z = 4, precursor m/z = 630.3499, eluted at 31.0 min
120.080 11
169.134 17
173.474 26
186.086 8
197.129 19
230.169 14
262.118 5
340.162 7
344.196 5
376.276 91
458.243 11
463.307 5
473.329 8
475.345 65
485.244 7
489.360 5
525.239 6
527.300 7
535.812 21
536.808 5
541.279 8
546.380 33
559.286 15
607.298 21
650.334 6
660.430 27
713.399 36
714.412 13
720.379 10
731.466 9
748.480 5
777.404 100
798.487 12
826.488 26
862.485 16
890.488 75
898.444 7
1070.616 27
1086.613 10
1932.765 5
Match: [+229.1629]-M[+15.9949]TELGIPVFNTPGANANAVK[+229.1629] (very high, 99%)
Modified residues: a TMT 6/10/11-plex tag on the N-terminus, oxidation on M1 and a TMT 6/10/11-plex tag on K20; Theoretical neutral mass: 2517.3667 Da; Matched intensity: 81%; Cleavages seen: 11 of 19; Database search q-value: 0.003; Residues whose order the peaks leave open: M1-E3, P7-V8, F9-T11, P12-N15
Identified fragments:
F immonium: 120.08
internal PV-CO: 169.13
internal AN: 186.09
internal PV: 197.13
intact tag: 230.17
internal FN: 262.12
internal PGAN: 340.16
internal PVF: 344.20
y1: 376.28
internal PVFN: 458.24
y2: 475.35
y9-NH3^2+: 527.30
y9^2+: 535.81
y3: 546.38
internal PVFNT: 559.29
b3: 607.30
y4: 660.43
b4: 720.38
y5: 731.47
b5: 777.40
b6-CH4SO: 826.49
y15-H2O^2+: 862.49
b6: 890.49
y9: 1070.62
b8: 1086.61

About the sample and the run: The sample derives from Chlamydomonas reinhardtii. Experimental condition: material: extracellular vesicles from culture medium. Proteins were proteolysed with trypsin. Acquisition details: instrument Orbitrap Fusion, fragmentation HCD.